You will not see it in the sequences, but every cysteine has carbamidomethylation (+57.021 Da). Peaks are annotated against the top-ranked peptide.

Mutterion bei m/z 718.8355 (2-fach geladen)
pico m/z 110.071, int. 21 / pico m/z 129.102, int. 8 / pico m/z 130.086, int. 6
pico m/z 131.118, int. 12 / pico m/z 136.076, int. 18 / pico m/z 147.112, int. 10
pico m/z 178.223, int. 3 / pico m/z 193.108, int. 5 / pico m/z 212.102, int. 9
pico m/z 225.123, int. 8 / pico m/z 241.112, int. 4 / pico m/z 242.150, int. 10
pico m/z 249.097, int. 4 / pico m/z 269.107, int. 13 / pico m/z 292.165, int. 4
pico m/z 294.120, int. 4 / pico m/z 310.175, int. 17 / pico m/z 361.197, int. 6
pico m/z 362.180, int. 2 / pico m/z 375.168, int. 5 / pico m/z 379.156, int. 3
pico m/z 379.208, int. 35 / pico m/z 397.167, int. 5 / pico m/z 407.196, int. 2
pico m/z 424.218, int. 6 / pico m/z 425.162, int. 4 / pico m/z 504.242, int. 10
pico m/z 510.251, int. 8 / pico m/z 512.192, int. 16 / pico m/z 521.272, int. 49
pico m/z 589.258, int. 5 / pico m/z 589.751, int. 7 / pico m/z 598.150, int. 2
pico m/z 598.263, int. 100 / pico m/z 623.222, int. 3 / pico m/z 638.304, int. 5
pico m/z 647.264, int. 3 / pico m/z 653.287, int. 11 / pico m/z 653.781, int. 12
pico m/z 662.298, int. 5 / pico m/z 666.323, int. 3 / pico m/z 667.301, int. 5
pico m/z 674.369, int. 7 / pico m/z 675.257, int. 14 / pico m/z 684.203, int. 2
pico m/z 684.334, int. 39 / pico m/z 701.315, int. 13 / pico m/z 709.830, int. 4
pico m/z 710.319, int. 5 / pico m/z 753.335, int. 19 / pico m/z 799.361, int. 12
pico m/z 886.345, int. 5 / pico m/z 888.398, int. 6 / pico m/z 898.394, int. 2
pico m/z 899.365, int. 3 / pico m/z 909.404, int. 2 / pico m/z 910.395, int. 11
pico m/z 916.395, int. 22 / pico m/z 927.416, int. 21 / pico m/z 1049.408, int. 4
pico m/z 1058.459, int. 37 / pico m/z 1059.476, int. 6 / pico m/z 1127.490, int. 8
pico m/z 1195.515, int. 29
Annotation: 147.112 (y1 +K), 310.175 (y2 +Y), 424.218 (y3 +N), 521.272 (y4 +P), 684.334 (y5 +Y), 799.361 (y6 +D), 927.416 (y7 +Q), 1058.459 (y8 +M), 1195.515 (y9 +H), 598.263 (y9^2), 242.150 (b2 +LQ), 379.208 (b3 +H), 510.251 (b4 +M), 638.304 (b5 +Q), 753.335 (b6 +D), 916.395 (b7 +Y), 1127.490 (b9 +PN), 129.102 (y1-18), 130.086 (y1-17), 292.165 (y2-18), 407.196 (y3-17), 504.242 (y4-17), 667.301 (y5-17), 909.404 (y7-18), 910.395 (y7-17), 589.258 (y9-18^2), 589.751 (y9-17^2), 653.287 (y10-18^2), 653.781 (y10-17^2), 225.123 (b2-17), 361.197 (b3-18), 362.180 (b3-17), 898.394 (b7-18), 899.365 (b7-17), 888.398 (a7), 709.830 (precursor-18^2), 710.319 (precursor-17^2), 212.102 (internal PN), 241.112 (internal HM-28), 269.107 (internal HM), 375.168 (internal YPN), 397.167 (internal QHM), 512.192 (internal HMQD), 110.071 (imm. H), 136.076 (imm. Y), 1059.476 (y8 iso1)
Ranking:
1) LQHMQDYPNYK - 99%
Mods: none; Formula: C64H93N17O19S; Monoisotopic mass: 1435.6554 Da; Intensity explained: 87%; Bond coverage: 9 of 10; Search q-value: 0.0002; Observed mass: 1435.656 Da; Order taken from the database: L1-Q2

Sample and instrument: Synthetic tryptic peptides representing human proteins were made in pools of about 1,000 peptides and measured by LC-MS/MS. Runs differ by peptide pool and by fragmentation method (HCD, CID, ETD, EThCD), to build a spectral library for deep-learning spectrum prediction. Recorded for this sample: run type: standard; material: synthetic tryptic peptide pool. The spectra come from Orbitrap Fusion ETD, and fragmentation was by HCD. Sample: chemically synthesised peptides.